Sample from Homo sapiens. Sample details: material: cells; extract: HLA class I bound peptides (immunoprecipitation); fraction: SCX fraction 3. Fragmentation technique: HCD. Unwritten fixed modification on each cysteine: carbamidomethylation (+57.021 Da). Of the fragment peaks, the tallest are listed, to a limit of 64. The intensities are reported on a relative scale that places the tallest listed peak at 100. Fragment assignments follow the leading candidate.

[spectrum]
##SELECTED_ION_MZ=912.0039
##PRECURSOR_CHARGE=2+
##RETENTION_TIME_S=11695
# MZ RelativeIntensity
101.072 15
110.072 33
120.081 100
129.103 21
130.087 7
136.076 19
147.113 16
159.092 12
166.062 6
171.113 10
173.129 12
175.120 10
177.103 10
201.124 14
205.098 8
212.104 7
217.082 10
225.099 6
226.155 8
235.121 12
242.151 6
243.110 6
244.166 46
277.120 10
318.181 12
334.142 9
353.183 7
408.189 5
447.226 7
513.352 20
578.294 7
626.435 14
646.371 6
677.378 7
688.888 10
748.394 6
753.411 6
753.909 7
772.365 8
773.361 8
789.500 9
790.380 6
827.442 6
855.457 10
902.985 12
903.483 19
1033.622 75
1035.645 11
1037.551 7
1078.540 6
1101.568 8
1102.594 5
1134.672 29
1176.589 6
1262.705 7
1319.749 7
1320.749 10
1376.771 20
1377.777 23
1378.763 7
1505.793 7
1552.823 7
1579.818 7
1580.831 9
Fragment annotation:
- 101.07: imm(Q)
- 120.08: imm(F)
- 129.10: y1-H2O
- 130.09: y1-NH3
- 136.08: imm(Y)
- 147.11: y1
- 171.11: b2
- 177.10: internal GF-CO
- 205.10: internal GF
- 226.16: y2-H2O
- 243.11: internal GGQ
- 244.17: y2
- 277.12: internal FE
- 318.18: b3
- 334.14: internal GFE
- 408.19: internal PFY
- 447.23: b4
- 513.35: y4
- 626.44: y5
- 677.38: internal PFYIR
- 688.89: y12++
- 753.41: y13++
- 753.91: y13++ 13C
- 772.37: b8-H2O
- 789.50: y6
- 790.38: b8
- 855.46: y15++
- 902.99: precursor-H2O++
- 903.48: precursor-NH3++
- 1033.62: y8
- 1134.67: y9
- 1319.75: y11
- 1320.75: y11 13C
- 1376.77: y12
- 1377.78: y12 13C
- 1579.82: b14
- 1580.83: b14 13C
Top hit: LGFEGGQTPFYIRIPK - good, 90%
Modified residues: none
Molecular formula: C87H131N21O22
Monoisotopic mass: 1821.9778 Da
Precursor mass error: +8.5 ppm
Matched intensity: 72%
Backbone bonds with an ion: 12 of 15
Residues whose order the peaks leave open: G6-Q7, P9-F10, R13-I14